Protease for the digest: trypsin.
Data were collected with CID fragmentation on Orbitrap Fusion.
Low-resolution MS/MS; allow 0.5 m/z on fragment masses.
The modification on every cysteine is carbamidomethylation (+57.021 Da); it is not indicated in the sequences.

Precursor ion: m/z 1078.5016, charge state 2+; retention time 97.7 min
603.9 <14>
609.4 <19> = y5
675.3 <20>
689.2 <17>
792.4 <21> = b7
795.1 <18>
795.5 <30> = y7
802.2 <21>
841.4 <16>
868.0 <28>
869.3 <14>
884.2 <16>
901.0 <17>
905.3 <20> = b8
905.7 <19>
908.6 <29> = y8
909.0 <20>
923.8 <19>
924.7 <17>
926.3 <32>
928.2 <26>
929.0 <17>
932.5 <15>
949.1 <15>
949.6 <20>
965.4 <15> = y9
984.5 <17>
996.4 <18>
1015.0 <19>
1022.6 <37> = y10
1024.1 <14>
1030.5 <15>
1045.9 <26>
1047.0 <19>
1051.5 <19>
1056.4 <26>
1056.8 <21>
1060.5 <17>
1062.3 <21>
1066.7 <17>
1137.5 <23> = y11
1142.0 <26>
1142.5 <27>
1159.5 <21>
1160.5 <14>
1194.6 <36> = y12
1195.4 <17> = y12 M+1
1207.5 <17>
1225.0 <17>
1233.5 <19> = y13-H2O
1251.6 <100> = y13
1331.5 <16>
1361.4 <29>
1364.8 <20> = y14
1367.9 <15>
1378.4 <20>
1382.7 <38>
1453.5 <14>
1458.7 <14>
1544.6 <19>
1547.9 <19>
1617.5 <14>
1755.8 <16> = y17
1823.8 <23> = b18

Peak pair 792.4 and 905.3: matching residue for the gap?
The peaks are 112.9 apart, matching leucine or isoleucine (L/I) with residue mass 113.1.

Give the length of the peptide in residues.
Number of residues: 21.

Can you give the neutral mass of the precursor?
Neutral mass = 2 × (m/z − 1.00728) = 2154.989 Da.

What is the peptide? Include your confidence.
VLSTCCALGGDGGIGEYLASR (near certain, 99%)

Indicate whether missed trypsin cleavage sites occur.
Missed sites: 0.

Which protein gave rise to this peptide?
Non-specific serine/threonine protein kinase (AB1Y20_014301, A0AB34IFE2), residues 628 to 648.

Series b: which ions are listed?
b7, b8 and b18.

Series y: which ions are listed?
y5, y7, y8, y9, y10, y11, y12, y13, y14 and y17.